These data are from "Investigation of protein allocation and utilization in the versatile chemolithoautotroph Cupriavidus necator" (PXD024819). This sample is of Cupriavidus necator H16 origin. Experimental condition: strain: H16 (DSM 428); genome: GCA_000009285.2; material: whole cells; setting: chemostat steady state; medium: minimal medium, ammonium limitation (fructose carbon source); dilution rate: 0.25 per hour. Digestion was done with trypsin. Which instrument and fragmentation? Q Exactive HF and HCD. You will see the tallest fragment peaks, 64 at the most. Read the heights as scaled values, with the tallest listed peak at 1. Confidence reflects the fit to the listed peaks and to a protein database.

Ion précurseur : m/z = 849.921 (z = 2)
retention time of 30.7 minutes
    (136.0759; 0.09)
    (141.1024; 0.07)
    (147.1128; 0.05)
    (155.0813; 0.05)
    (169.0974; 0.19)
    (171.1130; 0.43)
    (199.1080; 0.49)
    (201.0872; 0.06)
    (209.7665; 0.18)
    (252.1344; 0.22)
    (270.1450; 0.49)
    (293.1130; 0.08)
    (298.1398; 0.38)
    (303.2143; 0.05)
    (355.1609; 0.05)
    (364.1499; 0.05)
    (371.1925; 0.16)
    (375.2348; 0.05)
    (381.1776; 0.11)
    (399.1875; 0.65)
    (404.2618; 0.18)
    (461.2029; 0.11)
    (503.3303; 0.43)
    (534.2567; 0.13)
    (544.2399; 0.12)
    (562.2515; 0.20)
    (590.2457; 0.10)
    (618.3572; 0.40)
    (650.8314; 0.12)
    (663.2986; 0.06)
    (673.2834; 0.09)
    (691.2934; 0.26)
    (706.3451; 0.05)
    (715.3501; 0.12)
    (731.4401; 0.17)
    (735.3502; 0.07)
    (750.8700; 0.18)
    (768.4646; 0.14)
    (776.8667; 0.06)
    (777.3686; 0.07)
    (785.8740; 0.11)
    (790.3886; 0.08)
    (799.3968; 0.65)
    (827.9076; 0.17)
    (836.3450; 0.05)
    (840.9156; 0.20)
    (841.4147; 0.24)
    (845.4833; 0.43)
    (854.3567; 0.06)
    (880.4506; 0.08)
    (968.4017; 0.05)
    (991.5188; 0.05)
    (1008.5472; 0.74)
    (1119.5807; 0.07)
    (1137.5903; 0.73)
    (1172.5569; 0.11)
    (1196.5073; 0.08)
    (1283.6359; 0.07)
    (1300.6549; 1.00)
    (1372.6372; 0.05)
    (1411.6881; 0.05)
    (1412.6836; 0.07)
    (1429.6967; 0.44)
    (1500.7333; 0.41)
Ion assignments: [(147.11, "y1 +K"), (303.21, "y2 +R"), (404.26, "y3 +T"), (503.33, "y4 +V"), (618.36, "y5 +D"), (731.44, "y6 +I"), (845.48, "y7 +N"), (1008.55, "y8 +Y"), (1137.59, "y9 +E"), (1300.65, "y10 +Y"), (650.83, "y10++"), (1429.70, "y11 +E"), (715.35, "y11++"), (1500.73, "y12 +A"), (750.87, "y12++"), (799.40, "y13++ +P"), (199.11, "b2 +TP"), (270.15, "b3 +A"), (399.19, "b4 +E"), (562.25, "b5 +Y"), (691.29, "b6 +E"), (854.36, "b7 +Y"), (968.40, "b8 +N"), (1196.51, "b10 +ID"), (776.87, "b13++ +VTR"), (991.52, "y8-NH3"), (1119.58, "y9-H2O"), (1283.64, "y10-NH3"), (1411.69, "y11-H2O"), (706.35, "y11-H2O++"), (790.39, "y13-H2O++"), (252.13, "b3-H2O"), (381.18, "b4-H2O"), (544.24, "b5-H2O"), (673.28, "b6-H2O"), (836.35, "b7-H2O"), (171.11, "a2"), (371.19, "a4"), (534.26, "a5"), (663.30, "a6"), (840.92, "parent-H2O++"), (841.41, "parent-NH3++"), (141.10, "internal-PA-CO"), (169.10, "internal-PA"), (201.09, "internal-AE"), (293.11, "internal-EY"), (298.14, "internal-PAE"), (364.15, "internal-AEY"), (461.20, "internal-PAEY"), (590.25, "internal-PAEYE"), (136.08, "Y immonium"), (777.37, "b13++ isotope"), (1412.68, "y11-H2O isotope")]
Call: TPAEYEYNIDVTRK
Confidence in the match: firm
Modified residues: none
Formula: C75H115N19O26
Theoretical neutral mass: 1697.8261 Da
Share of listed intensity explained: 92%
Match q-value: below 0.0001
Source protein: Fructose-1,6-bisphosphate aldolase (fba, Q0KE54)
Protein positions: 114-127
Organism: Cupriavidus necator
Observed mass: 1697.827 Da